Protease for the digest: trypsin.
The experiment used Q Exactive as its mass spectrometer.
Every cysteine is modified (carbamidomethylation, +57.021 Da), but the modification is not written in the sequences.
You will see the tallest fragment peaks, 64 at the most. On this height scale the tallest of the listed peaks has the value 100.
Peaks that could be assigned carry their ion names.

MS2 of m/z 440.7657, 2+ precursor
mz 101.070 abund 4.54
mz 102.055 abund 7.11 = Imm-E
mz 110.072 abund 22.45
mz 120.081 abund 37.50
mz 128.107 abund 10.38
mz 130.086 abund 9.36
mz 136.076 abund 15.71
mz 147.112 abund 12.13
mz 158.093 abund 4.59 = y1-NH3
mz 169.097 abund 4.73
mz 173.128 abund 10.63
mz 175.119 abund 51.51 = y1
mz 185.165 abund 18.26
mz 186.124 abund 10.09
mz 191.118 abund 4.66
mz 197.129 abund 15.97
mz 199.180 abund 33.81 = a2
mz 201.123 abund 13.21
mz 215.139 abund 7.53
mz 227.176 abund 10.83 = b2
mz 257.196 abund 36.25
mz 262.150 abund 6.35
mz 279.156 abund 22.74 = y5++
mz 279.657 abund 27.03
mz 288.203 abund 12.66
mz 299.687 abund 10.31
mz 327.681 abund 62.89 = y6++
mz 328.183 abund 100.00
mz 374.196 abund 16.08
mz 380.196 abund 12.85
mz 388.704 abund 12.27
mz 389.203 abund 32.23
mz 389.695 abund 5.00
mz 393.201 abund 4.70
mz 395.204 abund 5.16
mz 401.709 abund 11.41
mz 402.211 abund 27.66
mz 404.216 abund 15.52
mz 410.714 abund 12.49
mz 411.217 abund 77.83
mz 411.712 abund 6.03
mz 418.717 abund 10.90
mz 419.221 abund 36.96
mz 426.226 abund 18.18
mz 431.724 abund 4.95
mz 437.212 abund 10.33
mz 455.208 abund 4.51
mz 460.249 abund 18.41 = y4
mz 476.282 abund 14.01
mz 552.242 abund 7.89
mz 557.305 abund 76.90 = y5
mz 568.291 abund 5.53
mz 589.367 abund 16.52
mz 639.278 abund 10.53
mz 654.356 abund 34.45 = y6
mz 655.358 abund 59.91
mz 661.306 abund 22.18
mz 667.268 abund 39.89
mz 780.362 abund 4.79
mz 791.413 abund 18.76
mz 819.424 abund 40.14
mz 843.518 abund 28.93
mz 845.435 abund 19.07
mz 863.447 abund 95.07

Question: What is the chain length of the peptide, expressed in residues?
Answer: 8 residues in total.

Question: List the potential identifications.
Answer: ILPPGVER, probability 95%

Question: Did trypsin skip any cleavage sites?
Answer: The peptide contains none.